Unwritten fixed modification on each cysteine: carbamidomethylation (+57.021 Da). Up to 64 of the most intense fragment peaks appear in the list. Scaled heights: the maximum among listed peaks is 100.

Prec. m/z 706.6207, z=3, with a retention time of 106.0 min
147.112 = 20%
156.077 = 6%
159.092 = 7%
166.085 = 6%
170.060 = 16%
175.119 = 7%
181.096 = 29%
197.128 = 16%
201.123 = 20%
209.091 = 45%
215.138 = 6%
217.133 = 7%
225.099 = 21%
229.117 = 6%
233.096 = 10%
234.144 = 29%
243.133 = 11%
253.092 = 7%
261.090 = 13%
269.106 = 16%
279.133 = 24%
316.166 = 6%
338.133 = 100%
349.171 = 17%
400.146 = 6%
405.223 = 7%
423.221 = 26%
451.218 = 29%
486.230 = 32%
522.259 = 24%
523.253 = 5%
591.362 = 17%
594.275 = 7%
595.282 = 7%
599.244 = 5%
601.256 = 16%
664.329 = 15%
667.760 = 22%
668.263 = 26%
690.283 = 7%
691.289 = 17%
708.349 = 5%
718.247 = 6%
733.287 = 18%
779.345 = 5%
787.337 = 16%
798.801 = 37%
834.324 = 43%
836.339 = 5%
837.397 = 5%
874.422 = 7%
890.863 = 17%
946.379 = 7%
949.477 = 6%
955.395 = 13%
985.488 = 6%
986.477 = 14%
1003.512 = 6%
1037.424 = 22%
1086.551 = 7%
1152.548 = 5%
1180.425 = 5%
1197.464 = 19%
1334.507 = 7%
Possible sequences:
1) [Gln->pyro-Glu]-QPELAMMHCSYWDHDSK [99%]
Mods: cyclisation to pyroglutamate on the N-terminus | Monoisotopic mass: 2116.8441 Da | Error: -1.8 ppm | Intensity explained: 71% | Protein: Forkhead box protein L2 (FOXL2, P58012) | Protein positions: 350-366 | Residues the ladder does not order: Q1-P2, S10-Y11
Peak assignments: y1 147.112 | immonium W 159.092 | y3-H2O²⁺ 166.085 | a2 181.096 | b2 209.091 | internal EL-CO 215.138 | internal DH-CO 225.099 | y2 234.144 | internal EL 243.133 | internal DH 253.092 | internal MH 269.106 | internal LAM 316.166 | b3 338.133 | y3 349.171 | internal MMH 400.146 | a4 423.221 | b4 451.218 | y4 486.230 | b5 522.259 | y5 601.256 | y10²⁺ 667.760 | y10²⁺ isotope 668.263 | y11²⁺ 733.287 | y6 787.337 | y12²⁺ 798.801 | y13²⁺ 834.324 | y14²⁺ 890.863 | y15-H2O²⁺ 946.379 | y15²⁺ 955.395 | y8 1037.424 | y9-NH3 1180.425 | y9 1197.464 | y10 1334.507

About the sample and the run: Organism of origin: Homo sapiens. Recorded for this sample: strain: K562; treatment: none (nuclear proteome); extract: nuclear extract, FASP digest; method: label-free, SAX fractionation; fraction: SAX pH 4. Protein digestion was performed with trypsin. The peptide ions were fragmented by HCD.